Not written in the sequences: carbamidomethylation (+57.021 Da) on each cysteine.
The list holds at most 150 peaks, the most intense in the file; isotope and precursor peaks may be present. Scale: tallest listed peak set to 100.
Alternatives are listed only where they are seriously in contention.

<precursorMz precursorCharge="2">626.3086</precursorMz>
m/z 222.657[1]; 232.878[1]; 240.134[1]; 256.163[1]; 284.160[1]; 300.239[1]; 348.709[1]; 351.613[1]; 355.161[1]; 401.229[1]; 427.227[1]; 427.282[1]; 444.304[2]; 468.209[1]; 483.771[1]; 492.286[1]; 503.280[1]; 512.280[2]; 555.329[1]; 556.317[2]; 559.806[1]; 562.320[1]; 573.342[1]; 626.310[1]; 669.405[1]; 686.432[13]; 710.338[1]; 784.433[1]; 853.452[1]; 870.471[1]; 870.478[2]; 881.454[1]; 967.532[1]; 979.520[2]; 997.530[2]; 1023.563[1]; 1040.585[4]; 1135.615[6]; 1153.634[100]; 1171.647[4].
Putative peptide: [+42.0106]-AGLS[+79.9663]DLELRR
ID confidence: high, 99%
PTMs: acetylation on the N-terminus and phosphorylation on S4 | Molecular formula: C49H87N16O20P | Explained intensity: 22% | Protein: LEM domain-containing protein 2 (LEMD2, Q8NC56) | Protein positions: 2-11 | Organism: Homo sapiens | Neutral mass: 1250.603 Da | Residues whose order the peaks leave open: A1-L3, L8-R10
Peak labels:
y3	444.304
y4	573.342
y5	686.432
y6(2+)	401.229
b3	284.160
y3-NH3	427.282
y4-H2O	555.329
y4-NH3	556.317
y5-NH3	669.405
y6-NH3	784.433
y7-H3PO4	870.478
y8-H3PO4(2+)	492.286
y9-H3PO4	1040.585
b5-H3PO4	468.209
b7-H3PO4	710.338
b9-H3PO4	979.520
a3	256.163
precursor(2+)	626.310

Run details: The sample analysed here came from Homo sapiens. Cleaved with trypsin. The instrument used was Q Exactive HF-X. Peaks come from MaxQuant's processed lists, in which most multiply charged fragments are given as 1+.